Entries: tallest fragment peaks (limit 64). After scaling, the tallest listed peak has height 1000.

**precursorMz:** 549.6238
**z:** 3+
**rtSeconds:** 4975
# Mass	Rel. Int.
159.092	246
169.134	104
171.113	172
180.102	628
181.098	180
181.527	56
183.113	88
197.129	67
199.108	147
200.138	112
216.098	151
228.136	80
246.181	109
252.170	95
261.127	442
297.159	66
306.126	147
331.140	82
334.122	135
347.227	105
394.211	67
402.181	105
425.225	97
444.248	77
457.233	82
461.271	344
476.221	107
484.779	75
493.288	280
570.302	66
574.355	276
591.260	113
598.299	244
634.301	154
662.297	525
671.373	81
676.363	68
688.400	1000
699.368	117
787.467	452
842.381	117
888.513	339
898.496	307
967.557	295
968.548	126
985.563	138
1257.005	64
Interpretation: IM(ox)WSGAPTVNLNTVK
Confidence: 99%
PTMs: oxidation on M2
Elemental formula: C73H119N19O22S
Protein match: SEA domain-containing protein (RvY_16129-2, A0A1D1VXD7)
Taxon: Ramazzottius varieornatus
Observed mass: 1645.850 Da
Residues whose order the peaks leave open: I1-M2, W3-G5, V14-K15
Identified fragments:
y2 +VK	246.181
y3 +T	347.227
y4 +N	461.271
y5 +L	574.355
y6 +N	688.400
y7 +V	787.467
y8 +T	888.513
y9 +P	985.563
y9^2+	493.288
b2 +IM(ox)	261.127
b5 +WSG	591.260
b6 +A	662.297
y4-NH3	444.248
y6-NH3	671.373
y9-H2O	967.557
y9-NH3	968.548
y9-NH3^2+	484.779
b2-CH4SO	197.129
b6-CH4SO	598.299
b8-H2O	842.381
a6	634.301
internal-PT-CO	171.113
internal-PT-H2O	181.098
internal-PT	199.108
internal-NL-CO	200.138
internal-NT	216.098
internal-NL	228.136
internal-M(ox)W-CO	306.126
internal-WSG	331.140
internal-M(ox)W	334.122
W immonium	159.092

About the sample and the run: Species in the dataset: Ramazzottius varieornatus and Hypsibius exemplaris. Experimental condition: material: storage cells; treatment: starved 48 h. The protease used was trypsin. The instrument was Orbitrap Exploris 480, and the fragmentation method was HCD.